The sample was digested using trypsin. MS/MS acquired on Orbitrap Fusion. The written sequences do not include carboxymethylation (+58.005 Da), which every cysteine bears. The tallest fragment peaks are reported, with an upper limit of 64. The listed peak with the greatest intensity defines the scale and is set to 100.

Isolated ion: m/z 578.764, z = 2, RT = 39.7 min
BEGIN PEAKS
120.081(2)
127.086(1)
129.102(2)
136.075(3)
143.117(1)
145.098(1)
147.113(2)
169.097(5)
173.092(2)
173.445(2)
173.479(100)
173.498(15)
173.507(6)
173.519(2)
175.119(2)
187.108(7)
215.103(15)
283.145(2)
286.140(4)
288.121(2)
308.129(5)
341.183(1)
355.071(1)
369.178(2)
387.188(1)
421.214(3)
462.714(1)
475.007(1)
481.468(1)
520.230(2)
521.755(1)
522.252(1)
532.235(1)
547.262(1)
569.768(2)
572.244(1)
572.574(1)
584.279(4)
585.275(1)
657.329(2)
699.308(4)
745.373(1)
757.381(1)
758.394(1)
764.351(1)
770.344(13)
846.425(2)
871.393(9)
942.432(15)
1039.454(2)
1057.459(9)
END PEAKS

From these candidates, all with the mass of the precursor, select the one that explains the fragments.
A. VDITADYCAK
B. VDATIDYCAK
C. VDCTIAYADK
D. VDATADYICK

Choice D (VDATADYICK). The matched b and y ions number 4 for A, 8 for B, 4 for C and 12 for D.

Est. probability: 99%
Peaks accounted for:
y1: 147.113
y2: 308.129
y3: 421.214
y4: 584.279
y5: 699.308
y6: 770.344
y7: 871.393
y8: 942.432
y9: 1057.459
b2: 215.103
b3: 286.140
b4: 387.188
y1-H2O: 129.102
y8-H2O(2+): 462.714
y9-H2O: 1039.454
y9-H2O(2+): 520.230
b4-H2O: 369.178
a2: 187.108
prec-H2O(2+): 569.768
int. DAT: 288.121
immonium Y: 136.075